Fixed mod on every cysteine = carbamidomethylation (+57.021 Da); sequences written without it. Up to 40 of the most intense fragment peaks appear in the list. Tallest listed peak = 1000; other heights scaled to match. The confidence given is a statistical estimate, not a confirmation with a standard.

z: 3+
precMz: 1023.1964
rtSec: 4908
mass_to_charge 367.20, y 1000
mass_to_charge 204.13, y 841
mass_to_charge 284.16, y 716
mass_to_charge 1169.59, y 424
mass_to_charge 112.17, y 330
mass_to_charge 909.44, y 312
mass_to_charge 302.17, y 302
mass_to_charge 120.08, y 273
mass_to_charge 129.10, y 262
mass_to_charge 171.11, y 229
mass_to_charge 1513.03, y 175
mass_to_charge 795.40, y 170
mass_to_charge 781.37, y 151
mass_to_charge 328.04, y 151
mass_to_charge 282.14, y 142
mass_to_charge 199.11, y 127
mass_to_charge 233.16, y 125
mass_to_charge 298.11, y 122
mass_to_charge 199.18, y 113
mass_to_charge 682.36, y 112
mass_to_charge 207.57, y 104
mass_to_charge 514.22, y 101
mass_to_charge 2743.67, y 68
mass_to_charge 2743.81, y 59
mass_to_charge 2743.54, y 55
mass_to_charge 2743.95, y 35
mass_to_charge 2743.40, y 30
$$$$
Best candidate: STILNMIGLIDTPTEGELFINNNSIYGK
Assignment confidence: 90%
Other contenders: nothing close
PTMs: none | Calculated mass: 3066.5584 Da | Error: +2.9 ppm | Bond coverage: 7 of 27 | From protein: ABC transporter ATP-binding protein (TPE_1914, S6A0V6) | Residues: 47-74 | Observed mass: 3066.567 Da | Residues the ladder does not order: S1-I3, L4-L18, F19-I20, S24-I25, G27-K28
Peak assignments: immonium F at 120.08; y1-18 at 129.10; internal IG at 171.11; internal TP at 199.11; y2 at 204.13; y5(2+) at 284.16; b3 at 302.17; y3 at 367.20; internal PTEGE at 514.22; y7 at 795.40; y8 at 909.44; y10 at 1169.59

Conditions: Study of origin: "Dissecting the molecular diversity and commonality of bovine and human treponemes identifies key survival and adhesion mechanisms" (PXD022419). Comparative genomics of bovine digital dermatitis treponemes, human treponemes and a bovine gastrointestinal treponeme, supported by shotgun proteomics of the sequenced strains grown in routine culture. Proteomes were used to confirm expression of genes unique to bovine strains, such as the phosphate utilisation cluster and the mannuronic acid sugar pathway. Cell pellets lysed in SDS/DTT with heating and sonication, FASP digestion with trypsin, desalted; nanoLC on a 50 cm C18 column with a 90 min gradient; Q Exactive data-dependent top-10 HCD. Experimental condition: organism: Treponema pedis; material: cell pellet. Digestion enzyme: trypsin. Measurements were performed with Q Exactive as the instrument.